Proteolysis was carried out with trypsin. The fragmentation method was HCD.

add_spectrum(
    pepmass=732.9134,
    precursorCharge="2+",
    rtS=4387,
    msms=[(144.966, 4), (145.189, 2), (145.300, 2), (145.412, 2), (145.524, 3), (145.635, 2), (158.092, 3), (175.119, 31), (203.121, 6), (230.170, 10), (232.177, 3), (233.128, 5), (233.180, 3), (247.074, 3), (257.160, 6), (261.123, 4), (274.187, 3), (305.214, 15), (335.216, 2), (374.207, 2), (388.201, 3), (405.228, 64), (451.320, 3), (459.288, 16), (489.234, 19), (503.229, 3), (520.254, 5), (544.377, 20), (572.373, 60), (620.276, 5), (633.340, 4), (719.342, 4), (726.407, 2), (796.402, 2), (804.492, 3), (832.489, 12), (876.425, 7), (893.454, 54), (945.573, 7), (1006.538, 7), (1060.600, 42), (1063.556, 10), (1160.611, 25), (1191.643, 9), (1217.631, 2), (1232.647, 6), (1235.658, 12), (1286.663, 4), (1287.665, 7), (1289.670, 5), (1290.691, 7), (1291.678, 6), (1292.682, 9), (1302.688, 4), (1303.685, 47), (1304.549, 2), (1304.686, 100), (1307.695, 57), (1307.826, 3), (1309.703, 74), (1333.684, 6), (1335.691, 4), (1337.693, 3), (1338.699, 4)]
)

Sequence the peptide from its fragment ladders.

Taking the precursor at m/z 732.9134 with its charge of 2+, we get a neutral mass of 1463.812 Da.

For the y series, read from the C-terminus and start from water plus a proton (19.018):
y1 175.119: +156.101 = R
y2 274.187: +99.068 = V
y3 405.228: +131.041 = M
y4 520.254: +115.026 = D
y5 633.340: +113.086 = L/I
y6 796.402: +163.062 = Y
y7 893.454: +97.052 = P
y8 1006.538: +113.084 = L/I
y9 1063.556: +57.018 = G
Mass difference, last y ion to MH+: 401.26 = P with the terminal +304.21

The b-ion series, read from the N-terminus, with a start of 1.007 (one proton):
b2 459.288: +458.281 = a gap, perhaps G + P, after taking off the terminal +304.21
b3 572.373: +113.085 = L/I
b5 832.489: +260.116 = a gap, perhaps L/I + M(+15.99), or P + Y
b6 945.573: +113.084 = L/I
b7 1060.600: +115.027 = D
b8 1191.643: +131.043 = M
Last b ion to MH+ minus water: 255.17 = a gap, perhaps R + V

The peptide that matches is [TMTpro]-PGLPYLDMVR, with a calculated mass of 1463.813 Da. Telling L from I takes more than these masses.

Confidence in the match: very strong
Ion assignments: 405.228 is y3; 572.373 is b3; 893.454 is y7; 1060.600 is b7; 175.119 is y1; 544.377 is a3; 489.234 is internal PYLD; 459.288 is b2; 305.214 is whole tag; 832.489 is b5; 1063.556 is y9; 1191.643 is b8; 876.425 is y7-NH3; 945.573 is b6; 1006.538 is y8; 257.160 is y2-NH3; 520.254 is y4; 233.128 is internal PY-CO; 620.276 is internal PYLDM; 261.123 is internal PY; 633.340 is y5; 719.342 is internal PYLDMV; 274.187 is y2; 158.092 is y1-NH3; 388.201 is y3-NH3; 503.229 is y4-NH3; 247.074 is internal DM; 804.492 is a5; 796.402 is y6; 374.207 is internal LPY